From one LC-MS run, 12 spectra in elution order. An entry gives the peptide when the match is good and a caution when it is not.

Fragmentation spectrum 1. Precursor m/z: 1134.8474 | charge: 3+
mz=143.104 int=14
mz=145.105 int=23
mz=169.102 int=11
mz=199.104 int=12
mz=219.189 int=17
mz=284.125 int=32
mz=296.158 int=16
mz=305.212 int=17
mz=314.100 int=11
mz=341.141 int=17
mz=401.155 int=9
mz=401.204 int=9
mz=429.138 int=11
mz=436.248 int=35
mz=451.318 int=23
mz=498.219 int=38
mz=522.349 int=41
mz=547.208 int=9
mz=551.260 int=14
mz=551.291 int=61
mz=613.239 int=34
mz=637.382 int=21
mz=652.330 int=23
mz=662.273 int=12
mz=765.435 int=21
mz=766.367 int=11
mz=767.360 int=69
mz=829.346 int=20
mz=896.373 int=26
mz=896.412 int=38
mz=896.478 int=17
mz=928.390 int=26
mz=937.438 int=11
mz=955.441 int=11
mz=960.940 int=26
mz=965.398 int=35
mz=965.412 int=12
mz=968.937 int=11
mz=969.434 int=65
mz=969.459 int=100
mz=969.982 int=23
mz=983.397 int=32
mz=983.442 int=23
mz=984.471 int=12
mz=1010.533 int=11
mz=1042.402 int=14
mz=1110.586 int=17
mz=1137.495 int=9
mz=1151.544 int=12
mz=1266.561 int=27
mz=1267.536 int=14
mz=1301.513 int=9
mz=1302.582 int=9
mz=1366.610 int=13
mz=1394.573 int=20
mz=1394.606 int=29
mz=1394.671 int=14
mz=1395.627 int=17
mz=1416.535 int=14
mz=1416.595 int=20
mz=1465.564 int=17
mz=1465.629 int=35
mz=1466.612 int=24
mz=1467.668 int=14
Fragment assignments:
451.318: y(1)
522.349: y(2)
637.382: y(3)
765.435: y(4)
896.478: y(5)
1010.533: y(6)
969.459: y(15)^2
436.248: b(1)
551.291: b(2)
652.330: b(3)
767.360: b(4)
896.412: b(5)
983.442: b(6)
1151.544: b(8)
1266.561: b(9)
1394.606: b(11)
1465.629: b(12)
960.940: y(15)-NH3^2
965.412: b(6)-H2O
955.441: a(6)
1366.610: a(11)
284.125: int(PAD)
296.158: int(PPT)
341.141: int(PADG)
498.219: int(PPTSN(deam))
613.239: int(PPTSN(deam)D)
305.212: cleaved tag
1395.627: b(11) isotope
1466.612: b(12) isotope
Rank 1: (itraq8)-MDTDESPADGAAPPTSN(deam)DTDVNMQDAK(itraq8)
Match confidence: doubtful, 35%
Alternatives: (itraq8)-MDTDESPADGAAPPTSNDTDVN(deam)MQDAK(itraq8) - doubtful, 30%; (itraq8)-MDTDESPADGAAPPTSNDTDVNMQDAK(itraq8) picked at isotope +1 - doubtful, 25%
The extra dalton could be deamidation or an isotope peak.

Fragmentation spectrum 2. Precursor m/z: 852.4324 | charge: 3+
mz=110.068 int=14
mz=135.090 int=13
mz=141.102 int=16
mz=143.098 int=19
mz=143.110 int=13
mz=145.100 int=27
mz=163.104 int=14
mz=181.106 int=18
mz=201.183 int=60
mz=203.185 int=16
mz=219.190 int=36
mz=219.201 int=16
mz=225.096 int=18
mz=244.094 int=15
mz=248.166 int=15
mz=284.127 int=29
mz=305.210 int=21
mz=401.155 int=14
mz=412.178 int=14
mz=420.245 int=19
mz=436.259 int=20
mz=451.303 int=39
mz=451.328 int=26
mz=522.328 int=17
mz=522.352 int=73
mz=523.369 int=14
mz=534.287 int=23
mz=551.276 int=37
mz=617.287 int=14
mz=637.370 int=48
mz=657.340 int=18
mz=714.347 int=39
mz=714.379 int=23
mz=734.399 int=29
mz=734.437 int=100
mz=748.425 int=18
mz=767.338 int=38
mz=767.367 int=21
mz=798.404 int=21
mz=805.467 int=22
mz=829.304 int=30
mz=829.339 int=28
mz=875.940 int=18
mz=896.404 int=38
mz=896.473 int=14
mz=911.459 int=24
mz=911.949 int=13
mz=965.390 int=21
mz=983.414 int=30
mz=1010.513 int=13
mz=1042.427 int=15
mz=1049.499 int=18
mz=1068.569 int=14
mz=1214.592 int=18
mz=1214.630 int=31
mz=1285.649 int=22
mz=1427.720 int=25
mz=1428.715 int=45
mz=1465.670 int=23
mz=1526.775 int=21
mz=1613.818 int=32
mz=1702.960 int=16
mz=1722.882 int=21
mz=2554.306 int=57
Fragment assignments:
451.328: y(1)
522.352: y(2)
637.370: y(3)
734.437: y(4)
805.467: y(5)
1068.569: y(17)^2
420.245: b(1)
534.287: b(7)^2
1214.592: b(8)
657.340: b(9)^2
1427.720: b(10)
714.379: b(10)^2
1526.775: b(11)
1613.818: b(12)
875.940: b(13)^2
911.459: b(14)^2
1049.499: b(7)-H2O
798.404: b(12)-H2O^2
284.127: int(APN(deam))
305.210: cleaved tag
911.949: b(14)^2 isotope
Rank 1: (itraq8)-DREFAGSFVNVSHAPN(deam)AK(itraq8)
Match confidence: confident, 99%

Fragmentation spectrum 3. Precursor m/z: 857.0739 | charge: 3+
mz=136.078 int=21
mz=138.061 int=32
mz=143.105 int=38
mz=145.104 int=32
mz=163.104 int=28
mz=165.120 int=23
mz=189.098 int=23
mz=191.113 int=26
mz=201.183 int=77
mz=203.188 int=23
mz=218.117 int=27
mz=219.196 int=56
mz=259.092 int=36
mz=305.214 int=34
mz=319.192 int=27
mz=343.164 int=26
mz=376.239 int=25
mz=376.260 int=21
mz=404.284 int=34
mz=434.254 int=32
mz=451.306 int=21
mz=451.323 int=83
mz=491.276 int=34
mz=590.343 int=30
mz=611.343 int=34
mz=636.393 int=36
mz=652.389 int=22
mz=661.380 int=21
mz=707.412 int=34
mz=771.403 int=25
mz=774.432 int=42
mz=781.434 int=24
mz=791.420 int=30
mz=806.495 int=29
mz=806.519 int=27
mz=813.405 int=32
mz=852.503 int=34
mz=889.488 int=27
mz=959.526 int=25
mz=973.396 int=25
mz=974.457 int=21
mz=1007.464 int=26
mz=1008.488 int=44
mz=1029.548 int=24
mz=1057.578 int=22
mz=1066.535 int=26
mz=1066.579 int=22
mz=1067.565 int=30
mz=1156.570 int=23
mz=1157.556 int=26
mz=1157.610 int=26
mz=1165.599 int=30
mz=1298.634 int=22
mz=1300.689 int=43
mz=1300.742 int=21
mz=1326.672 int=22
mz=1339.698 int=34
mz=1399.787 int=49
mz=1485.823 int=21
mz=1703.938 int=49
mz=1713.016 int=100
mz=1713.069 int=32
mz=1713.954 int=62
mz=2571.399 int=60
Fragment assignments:
451.323: y(1)
611.343: y(2)
813.405: y(4)
1157.556: y(7)
434.254: b(1)
1007.464: b(6)
1298.634: b(9)
305.214: cleaved tag
Rank 1: (itraq8)-EC(cam)ENLGFSGLALC(cam)SDC(cam)K(itraq8) picked at isotope +1
Match confidence: leaning, 80%
Alternatives: (itraq8)-EC(cam)EN(deam)LGFSGLALC(cam)SDC(cam)K(itraq8) - doubtful, 10%
The extra dalton could be deamidation or an isotope peak.

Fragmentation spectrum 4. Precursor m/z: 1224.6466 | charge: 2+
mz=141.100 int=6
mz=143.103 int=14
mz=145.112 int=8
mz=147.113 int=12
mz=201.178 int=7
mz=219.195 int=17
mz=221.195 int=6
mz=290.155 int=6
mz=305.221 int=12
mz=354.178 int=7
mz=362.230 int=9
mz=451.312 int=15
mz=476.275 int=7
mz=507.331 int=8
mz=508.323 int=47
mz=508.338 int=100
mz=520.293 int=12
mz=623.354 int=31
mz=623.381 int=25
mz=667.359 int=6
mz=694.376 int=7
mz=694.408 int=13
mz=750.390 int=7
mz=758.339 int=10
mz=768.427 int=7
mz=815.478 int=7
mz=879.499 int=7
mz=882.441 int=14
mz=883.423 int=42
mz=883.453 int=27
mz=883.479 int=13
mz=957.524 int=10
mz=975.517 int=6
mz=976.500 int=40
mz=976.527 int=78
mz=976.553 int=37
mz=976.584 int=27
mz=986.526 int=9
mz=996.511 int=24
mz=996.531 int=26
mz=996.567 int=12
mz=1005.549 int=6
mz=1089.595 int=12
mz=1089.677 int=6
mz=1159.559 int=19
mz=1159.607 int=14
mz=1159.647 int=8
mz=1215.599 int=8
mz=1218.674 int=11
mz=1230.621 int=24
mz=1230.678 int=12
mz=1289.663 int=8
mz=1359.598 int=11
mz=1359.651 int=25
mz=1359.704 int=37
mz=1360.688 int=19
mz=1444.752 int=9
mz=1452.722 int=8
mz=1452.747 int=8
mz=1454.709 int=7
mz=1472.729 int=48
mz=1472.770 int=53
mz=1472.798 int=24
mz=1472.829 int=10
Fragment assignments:
451.312: y(1)
508.338: y(2)
623.354: y(3)
694.408: y(4)
879.499: y(6)
976.527: y(7)
1089.595: y(8)
1218.674: y(9)
1289.663: y(10)
1452.747: y(11)
362.230: b(1)
520.293: b(3)
667.359: b(4)
768.427: b(5)
883.453: b(6)
996.531: b(7)
1159.607: b(8)
1230.621: b(9)
1359.651: b(10)
1472.770: b(11)
882.441: y(14)-H2O^2
750.390: b(5)-H2O
1454.709: b(11)-H2O
1444.752: a(11)
1215.599: parent-H2O^2
354.178: int(PGQA)
Rank 1: (itraq8)-GGTFTDIYAEIPGQAN(deam)GK(itraq8)
Match confidence: fairly confident, 90%

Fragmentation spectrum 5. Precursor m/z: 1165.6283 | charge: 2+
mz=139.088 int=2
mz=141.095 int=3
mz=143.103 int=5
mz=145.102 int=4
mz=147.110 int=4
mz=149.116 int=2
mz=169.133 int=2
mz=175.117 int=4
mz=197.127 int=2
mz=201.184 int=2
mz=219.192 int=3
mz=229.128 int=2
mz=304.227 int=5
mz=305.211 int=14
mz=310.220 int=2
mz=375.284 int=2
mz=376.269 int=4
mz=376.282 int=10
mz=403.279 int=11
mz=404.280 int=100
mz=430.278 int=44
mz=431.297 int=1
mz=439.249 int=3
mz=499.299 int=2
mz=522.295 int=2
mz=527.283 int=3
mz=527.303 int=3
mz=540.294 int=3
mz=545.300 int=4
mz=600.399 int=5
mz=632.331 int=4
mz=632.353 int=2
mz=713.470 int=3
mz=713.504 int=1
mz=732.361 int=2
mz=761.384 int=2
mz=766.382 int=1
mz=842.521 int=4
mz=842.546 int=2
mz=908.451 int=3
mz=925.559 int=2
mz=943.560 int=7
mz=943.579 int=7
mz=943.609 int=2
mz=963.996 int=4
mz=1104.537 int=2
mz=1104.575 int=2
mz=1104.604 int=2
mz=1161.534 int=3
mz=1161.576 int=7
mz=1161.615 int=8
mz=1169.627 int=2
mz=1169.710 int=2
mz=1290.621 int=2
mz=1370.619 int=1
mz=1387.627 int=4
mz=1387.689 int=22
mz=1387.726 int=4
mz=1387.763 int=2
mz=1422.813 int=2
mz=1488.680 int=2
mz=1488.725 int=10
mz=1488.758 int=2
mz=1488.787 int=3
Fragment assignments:
175.117: y(1)
430.278: y(4)
545.300: y(5)
632.331: y(6)
761.384: y(7)
908.451: y(8)
1104.575: y(10)
1161.576: y(11)
1290.621: y(12)
1387.689: y(13)
1488.725: y(14)
963.996: y(18)^2
404.280: b(1)
600.399: b(3)
713.470: b(4)
842.521: b(5)
943.579: b(6)
1169.710: b(8)
1422.813: b(11)
229.128: y(2)-NH3
1370.619: y(13)-NH3
925.559: b(6)-H2O
376.282: a(1)
169.133: int(PV-CO)
197.127: int(PV)
439.249: int(PVLE)
540.294: int(PVLET)
305.211: cleaved tag
Rank 1: (itraq8)-VPVLETPEGPVFESN(deam)AIAR
Match confidence: fairly confident, 90%

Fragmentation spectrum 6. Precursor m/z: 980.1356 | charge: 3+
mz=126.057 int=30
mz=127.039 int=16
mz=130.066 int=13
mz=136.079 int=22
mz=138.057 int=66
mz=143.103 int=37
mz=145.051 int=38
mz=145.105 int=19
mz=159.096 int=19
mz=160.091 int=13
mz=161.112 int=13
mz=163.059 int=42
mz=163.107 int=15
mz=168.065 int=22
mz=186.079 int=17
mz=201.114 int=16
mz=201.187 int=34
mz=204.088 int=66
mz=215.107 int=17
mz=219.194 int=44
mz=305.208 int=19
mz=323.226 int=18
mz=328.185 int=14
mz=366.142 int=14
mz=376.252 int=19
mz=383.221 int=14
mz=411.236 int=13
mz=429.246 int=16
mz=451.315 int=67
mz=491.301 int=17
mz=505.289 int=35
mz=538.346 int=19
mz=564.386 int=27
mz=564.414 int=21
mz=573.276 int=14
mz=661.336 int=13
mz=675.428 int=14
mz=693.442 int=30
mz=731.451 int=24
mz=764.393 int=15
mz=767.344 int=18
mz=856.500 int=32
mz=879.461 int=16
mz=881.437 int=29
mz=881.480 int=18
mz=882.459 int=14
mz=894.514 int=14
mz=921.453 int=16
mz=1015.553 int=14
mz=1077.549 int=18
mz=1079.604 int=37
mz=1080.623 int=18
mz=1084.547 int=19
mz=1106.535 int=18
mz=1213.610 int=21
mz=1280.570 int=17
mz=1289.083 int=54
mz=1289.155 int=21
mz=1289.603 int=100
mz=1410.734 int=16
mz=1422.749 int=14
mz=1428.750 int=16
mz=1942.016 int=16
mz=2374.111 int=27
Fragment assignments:
451.315: y(1)
564.414: y(2)
693.442: y(3)
856.500: y(4)
1213.610: y(7)
1428.750: y(10)
215.107: b(2)
328.185: b(3)
429.246: b(4)
675.428: y(3)-H2O
1080.623: y(6)-H2O
1410.734: y(10)-H2O
411.236: b(4)-H2O
305.208: cleaved tag
Rank 1: VDLTPDGTFTFSASAGSADNQYELK(itraq8)
Match confidence: fairly confident, 90%

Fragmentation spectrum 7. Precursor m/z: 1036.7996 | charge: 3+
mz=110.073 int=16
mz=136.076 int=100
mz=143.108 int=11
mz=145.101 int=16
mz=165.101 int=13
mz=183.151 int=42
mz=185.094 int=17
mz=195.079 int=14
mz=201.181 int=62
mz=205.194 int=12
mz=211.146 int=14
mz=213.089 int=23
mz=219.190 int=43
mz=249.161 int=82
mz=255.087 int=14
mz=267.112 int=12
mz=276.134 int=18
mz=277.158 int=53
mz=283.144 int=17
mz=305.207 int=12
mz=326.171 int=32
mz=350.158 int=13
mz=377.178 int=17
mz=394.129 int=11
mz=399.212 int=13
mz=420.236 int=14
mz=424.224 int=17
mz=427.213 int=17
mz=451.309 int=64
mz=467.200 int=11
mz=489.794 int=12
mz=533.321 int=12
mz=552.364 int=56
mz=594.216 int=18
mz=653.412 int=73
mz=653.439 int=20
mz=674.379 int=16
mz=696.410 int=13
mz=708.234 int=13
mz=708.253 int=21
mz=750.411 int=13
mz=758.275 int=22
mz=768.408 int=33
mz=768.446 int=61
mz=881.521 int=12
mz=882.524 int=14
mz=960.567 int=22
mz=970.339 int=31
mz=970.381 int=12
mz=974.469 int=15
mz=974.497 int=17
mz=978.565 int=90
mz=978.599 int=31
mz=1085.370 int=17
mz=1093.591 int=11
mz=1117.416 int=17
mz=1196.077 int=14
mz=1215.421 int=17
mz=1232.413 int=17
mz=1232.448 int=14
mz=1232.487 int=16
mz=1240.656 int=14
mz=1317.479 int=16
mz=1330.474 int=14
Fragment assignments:
451.309: y(1)
552.364: y(2)
653.412: y(3)
768.446: y(4)
881.521: y(5)
978.565: y(6)
489.794: y(6)^2
1093.591: y(7)
1240.656: y(8)
277.158: b(2)
424.224: b(3)
750.411: y(4)-H2O
960.567: y(6)-H2O
249.161: a(2)
183.151: int(PL-CO)
185.094: int(DP-CO)
211.146: int(PL)
213.089: int(DP)
267.112: int(HE)
276.134: int(FQ)
326.171: int(DPL)
377.178: int(FQT)
427.213: int(PLDT)
594.216: int(PDHED)
708.253: int(PDHEDN)
110.073: H immonium
136.076: Y immonium
305.207: cleaved tag
Rank 1: LYFQTMDPDHEDNFDFDPLDTTK(itraq8)
Match confidence: fairly confident, 90%

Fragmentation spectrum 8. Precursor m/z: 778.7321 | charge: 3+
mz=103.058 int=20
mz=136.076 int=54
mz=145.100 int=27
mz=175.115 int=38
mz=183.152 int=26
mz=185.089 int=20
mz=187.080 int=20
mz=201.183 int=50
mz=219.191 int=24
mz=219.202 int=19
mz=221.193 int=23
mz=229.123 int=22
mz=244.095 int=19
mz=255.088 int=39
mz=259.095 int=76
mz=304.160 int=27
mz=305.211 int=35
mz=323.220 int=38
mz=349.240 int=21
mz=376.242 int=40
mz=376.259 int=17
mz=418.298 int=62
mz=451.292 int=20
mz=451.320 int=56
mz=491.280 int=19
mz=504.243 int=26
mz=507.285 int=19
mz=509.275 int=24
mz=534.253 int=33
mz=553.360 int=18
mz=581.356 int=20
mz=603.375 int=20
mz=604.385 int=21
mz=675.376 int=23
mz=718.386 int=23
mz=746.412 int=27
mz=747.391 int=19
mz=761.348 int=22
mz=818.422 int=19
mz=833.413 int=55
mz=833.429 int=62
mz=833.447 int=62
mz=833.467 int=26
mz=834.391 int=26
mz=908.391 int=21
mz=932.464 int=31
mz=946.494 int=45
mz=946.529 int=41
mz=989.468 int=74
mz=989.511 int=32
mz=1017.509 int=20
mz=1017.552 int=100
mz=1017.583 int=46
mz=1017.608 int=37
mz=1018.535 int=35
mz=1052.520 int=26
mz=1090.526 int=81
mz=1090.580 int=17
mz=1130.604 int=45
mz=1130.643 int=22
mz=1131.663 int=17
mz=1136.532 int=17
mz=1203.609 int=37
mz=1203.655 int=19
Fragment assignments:
175.115: y(1)
304.160: y(2)
534.253: y(4)
746.412: y(6)
932.464: y(8)
989.511: y(9)
1090.526: y(10)
1203.609: y(11)
376.242: b(1)
603.375: b(3)
718.386: b(4)
833.429: b(5)
946.529: b(6)
1017.552: b(7)
1130.643: b(8)
244.095: int(GGE)
305.211: cleaved tag
604.385: b(3) isotope
1131.663: b(8) isotope
Rank 1: (itraq8)-ANLDDLAILTGGEVITEER picked at isotope +1
Match confidence: fairly confident, 90%

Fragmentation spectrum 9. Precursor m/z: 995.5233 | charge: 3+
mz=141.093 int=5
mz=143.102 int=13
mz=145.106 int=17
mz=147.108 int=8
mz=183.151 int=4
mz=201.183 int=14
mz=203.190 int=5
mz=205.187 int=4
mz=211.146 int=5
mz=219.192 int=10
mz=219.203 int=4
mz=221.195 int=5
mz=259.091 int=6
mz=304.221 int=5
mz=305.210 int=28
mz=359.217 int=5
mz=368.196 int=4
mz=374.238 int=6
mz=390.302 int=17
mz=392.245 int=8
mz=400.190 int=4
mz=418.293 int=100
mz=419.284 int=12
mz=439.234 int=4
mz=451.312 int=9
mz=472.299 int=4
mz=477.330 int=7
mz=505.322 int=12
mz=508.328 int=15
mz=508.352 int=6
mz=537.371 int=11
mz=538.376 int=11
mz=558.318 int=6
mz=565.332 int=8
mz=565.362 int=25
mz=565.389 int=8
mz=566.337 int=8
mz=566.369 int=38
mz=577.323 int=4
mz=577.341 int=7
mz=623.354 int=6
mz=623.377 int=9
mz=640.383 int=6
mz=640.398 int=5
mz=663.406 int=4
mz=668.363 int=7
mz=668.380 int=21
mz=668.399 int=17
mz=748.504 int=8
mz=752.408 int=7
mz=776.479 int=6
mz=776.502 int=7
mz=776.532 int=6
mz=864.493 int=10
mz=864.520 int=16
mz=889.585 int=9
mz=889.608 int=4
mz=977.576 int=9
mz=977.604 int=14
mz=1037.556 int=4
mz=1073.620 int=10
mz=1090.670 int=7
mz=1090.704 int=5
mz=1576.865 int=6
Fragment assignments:
451.312: y(1)
508.328: y(2)
623.377: y(3)
752.408: y(4)
1037.556: y(7)
392.245: b(1)
505.322: b(2)
668.399: b(3)
864.520: b(5)
977.604: b(6)
1090.670: b(7)
368.196: y(4)-NH3^2
477.330: a(2)
640.398: a(3)
305.210: cleaved tag
Rank 1: (itraq8)-SLYPVLLSNGNLLEEGDLEN(deam)GK(itraq8) picked at isotope +1
Match confidence: fairly confident, 85%
Alternatives: something unlisted - doubtful, 15%

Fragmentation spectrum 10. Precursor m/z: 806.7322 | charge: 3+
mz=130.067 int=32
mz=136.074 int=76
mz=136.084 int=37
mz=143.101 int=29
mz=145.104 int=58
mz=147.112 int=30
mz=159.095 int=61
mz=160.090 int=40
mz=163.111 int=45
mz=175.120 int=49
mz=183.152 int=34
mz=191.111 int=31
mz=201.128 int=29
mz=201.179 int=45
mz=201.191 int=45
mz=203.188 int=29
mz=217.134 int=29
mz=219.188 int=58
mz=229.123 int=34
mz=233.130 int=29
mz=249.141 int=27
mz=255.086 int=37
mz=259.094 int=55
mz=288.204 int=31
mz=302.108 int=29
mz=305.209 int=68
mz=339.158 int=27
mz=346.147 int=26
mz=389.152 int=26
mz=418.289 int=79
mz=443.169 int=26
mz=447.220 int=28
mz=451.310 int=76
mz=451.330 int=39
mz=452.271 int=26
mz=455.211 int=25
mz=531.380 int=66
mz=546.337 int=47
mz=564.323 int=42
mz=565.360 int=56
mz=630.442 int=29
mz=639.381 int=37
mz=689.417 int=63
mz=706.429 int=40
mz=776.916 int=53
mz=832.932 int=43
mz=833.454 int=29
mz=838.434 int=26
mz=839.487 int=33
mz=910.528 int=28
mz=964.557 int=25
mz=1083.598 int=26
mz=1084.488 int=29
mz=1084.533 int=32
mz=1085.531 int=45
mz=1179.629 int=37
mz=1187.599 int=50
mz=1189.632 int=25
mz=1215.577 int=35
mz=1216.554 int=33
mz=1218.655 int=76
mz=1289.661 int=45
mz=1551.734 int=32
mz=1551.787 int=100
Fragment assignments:
451.310: y(1)
639.381: y(3)
839.487: y(5)
452.271: b(1)
565.360: b(2)
838.434: b(5)
1084.533: b(7)
1215.577: b(8)
136.074: Y immonium
305.209: cleaved tag
1085.531: b(7) isotope
Rank 1: (itraq8)-FITGDMDMVYTSLGMK(itraq8) picked at isotope +1
Match confidence: confident, 99%

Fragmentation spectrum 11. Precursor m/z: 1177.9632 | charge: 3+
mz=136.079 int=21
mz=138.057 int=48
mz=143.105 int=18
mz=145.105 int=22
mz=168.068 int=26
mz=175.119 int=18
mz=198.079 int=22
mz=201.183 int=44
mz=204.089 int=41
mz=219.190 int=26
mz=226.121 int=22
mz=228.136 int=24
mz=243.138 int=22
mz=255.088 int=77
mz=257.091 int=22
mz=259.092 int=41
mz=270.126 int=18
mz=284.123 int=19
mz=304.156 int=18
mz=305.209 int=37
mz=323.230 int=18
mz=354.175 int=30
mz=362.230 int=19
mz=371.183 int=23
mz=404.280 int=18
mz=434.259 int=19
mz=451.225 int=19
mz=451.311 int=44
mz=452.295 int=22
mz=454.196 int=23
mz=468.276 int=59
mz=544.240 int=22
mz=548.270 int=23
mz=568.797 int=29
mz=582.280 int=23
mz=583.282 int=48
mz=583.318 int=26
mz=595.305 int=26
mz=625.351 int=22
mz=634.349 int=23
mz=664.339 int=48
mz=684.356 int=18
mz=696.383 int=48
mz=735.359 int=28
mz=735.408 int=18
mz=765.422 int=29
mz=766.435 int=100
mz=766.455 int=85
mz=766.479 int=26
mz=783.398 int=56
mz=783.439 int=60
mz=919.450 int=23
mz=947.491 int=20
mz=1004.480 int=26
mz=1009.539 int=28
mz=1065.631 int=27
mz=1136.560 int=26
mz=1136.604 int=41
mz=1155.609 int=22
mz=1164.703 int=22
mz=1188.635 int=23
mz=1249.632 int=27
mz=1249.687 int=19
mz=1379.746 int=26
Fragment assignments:
451.311: y(1)
766.435: y(4)
1065.631: y(7)
1164.703: y(8)
468.276: b(1)
583.318: b(2)
696.383: b(3)
783.439: b(4)
1136.604: b(7)
1249.687: b(8)
947.491: y(15)-NH3^2
765.422: b(4)-H2O
354.175: int(PQQ)
305.209: cleaved tag
Rank 1: (itraq8)-YDISPQQIEELIN(deam)GYANLVSLVPSMK(itraq8) picked at isotope +1
Match confidence: tentative, 50%
Alternatives: (itraq8)-YDISPQQIEELINGYANLVSLVPSMK(itraq8) picked at isotope +2 - doubtful, 35%; (itraq8)-YDISPQQIEELINGYAN(deam)LVSLVPSMK(itraq8) picked at isotope +1 - doubtful, 5%
The extra dalton could be deamidation or an isotope peak.

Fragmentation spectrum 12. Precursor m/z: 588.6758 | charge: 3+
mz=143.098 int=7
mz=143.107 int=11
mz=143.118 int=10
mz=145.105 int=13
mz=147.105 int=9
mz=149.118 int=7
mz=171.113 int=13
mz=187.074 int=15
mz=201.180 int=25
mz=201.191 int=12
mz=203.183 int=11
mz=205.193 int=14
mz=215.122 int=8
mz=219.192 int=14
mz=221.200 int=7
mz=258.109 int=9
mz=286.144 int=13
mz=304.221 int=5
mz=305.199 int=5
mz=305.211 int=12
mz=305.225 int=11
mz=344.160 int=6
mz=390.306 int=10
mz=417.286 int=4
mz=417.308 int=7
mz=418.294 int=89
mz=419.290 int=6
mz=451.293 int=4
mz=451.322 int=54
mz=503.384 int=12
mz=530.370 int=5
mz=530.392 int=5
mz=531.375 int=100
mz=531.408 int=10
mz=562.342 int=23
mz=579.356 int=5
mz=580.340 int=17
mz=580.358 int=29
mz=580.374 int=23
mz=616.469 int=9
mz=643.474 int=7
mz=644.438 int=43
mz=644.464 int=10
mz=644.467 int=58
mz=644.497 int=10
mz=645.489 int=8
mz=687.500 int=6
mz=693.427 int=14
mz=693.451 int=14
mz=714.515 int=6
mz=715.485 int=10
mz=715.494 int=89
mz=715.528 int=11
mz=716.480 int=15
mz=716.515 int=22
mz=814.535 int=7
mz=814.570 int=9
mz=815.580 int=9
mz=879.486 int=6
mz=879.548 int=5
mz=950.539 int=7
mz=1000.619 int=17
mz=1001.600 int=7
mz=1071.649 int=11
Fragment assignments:
451.322: y(1)
580.358: y(2)
693.451: y(3)
879.486: y(5)
418.294: b(1)
562.342: y(2)-H2O
390.306: a(1)
305.211: cleaved tag
419.290: b(1) isotope
Rank 1: (itraq8)-IAEPAVDALQ(deam)K(itraq8)
Match confidence: tentative, 45%
Alternatives: (itraq8)-IAEPAVDAIQ(deam)K(itraq8) - tentative, 45%
These differ only by I and L, which have the same mass.

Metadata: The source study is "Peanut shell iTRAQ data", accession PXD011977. The origin of the sample is Arachis hypogaea. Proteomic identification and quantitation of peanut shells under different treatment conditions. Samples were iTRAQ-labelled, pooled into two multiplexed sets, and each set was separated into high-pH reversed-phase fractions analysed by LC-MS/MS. Recorded for this sample: run type: fraction series; material: shell; extract: high-pH reversed-phase peptide fraction; itraq channels: mixed treatment conditions. Digestion was done with trypsin. The spectra were recorded on TripleTOF 5600.